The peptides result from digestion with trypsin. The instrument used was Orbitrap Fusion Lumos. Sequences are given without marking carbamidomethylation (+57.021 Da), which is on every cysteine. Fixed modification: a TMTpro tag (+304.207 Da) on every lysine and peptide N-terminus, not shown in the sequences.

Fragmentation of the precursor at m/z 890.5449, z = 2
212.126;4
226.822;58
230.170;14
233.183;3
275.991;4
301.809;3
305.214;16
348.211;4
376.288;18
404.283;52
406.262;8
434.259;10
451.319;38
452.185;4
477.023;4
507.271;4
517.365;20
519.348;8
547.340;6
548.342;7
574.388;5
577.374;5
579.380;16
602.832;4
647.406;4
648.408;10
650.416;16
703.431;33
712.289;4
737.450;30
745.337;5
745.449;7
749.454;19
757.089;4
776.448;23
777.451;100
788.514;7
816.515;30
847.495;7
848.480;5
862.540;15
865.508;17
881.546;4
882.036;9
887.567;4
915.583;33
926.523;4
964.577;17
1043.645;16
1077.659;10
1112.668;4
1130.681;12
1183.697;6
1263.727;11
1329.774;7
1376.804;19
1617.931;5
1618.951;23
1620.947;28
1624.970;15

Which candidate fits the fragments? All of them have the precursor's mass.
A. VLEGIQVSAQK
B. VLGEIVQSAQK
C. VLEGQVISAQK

VLGEIVQSAQK (B).

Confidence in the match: almost certain
Fragment annotation: y1 (451.319); y2 (579.380); y3 (650.416); y4 (737.450); y5 (865.508); y6 (964.577); y7 (1077.659); y9 (1263.727); y10 (1376.804); b1 (404.283); b2 (517.365); b3 (574.388); b4 (703.431); b5 (816.515); b6 (915.583); b7 (1043.645); b8 (1130.681); b10 (1329.774); y5-H2O (847.495); y5-NH3 (848.480); b8-H2O (1112.668); b9-H2O (1183.697); a1 (376.288); precursor-H2O^2 (881.546); precursor-NH3^2 (882.036); whole tag (305.214)